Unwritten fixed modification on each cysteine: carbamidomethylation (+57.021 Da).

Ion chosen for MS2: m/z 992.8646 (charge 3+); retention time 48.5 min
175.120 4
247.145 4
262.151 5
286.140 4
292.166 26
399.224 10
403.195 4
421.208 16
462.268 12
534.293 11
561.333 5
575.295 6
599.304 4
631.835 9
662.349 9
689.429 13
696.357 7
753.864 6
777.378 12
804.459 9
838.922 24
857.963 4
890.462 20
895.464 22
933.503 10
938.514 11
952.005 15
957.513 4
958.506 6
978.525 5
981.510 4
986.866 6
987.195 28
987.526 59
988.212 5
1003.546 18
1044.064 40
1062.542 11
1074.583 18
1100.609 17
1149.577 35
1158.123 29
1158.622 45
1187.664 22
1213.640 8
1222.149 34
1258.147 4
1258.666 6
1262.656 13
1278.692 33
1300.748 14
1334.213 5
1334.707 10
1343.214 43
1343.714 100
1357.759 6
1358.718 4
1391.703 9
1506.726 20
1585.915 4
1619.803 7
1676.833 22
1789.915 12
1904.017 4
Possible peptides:
#1 YKELQDIIAILGLDELSEEDKVTVSR (0.99)
Backbone bonds with an ion: 24 of 25 | Protein's organism: Ferrimicrobium acidiphilum
Annotation: 175.120 y1, 262.151 y2, 462.268 y4, 561.333 y5, 689.429 y6, 804.459 y7, 933.503 y8, 1062.542 y9, 1149.577 y10, 575.295 y10^2+, 1262.656 y11, 631.835 y11^2+, 1391.703 y12, 696.357 y12^2+, 1506.726 y13, 753.864 y13^2+, 1619.803 y14, 1676.833 y15, 838.922 y15^2+, 1789.915 y16, 895.464 y16^2+, 952.005 y17^2+, 987.526 y18^2+, 1044.064 y19^2+, 1100.609 y20^2+, 1158.123 y21^2+, 1222.149 y22^2+, 1278.692 y23^2+, 1343.214 y24^2+, 938.514 y25^3+, 292.166 b2, 421.208 b3, 534.293 b4, 662.349 b5, 777.378 b6, 890.462 b7, 1003.546 b8, 1074.583 b9, 1187.664 b10, 1300.748 b11, 1357.759 b12, 857.963 b15^2+, 1258.147 b22^2+, 978.525 y18-18^2+, 1213.640 y22-17^2+, 1334.213 y24-18^2+, 1334.707 y24-17^2+, 403.195 b3-18, 986.866 precursor-18^3+, 987.195 precursor-17^3+, 286.140 GLD internal, 399.224 LGLD internal, 1158.622 y21^2+ isotope, 1343.714 y24^2+ isotope

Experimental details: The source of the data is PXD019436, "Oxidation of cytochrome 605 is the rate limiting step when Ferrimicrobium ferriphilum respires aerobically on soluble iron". Species sampled: Ferrimicrobium acidiphilum DSM 19497. Conditions of this sample: strain: DSM 19497; material: cells. Enzyme: trypsin. How were the spectra acquired? On Orbitrap Fusion, using HCD.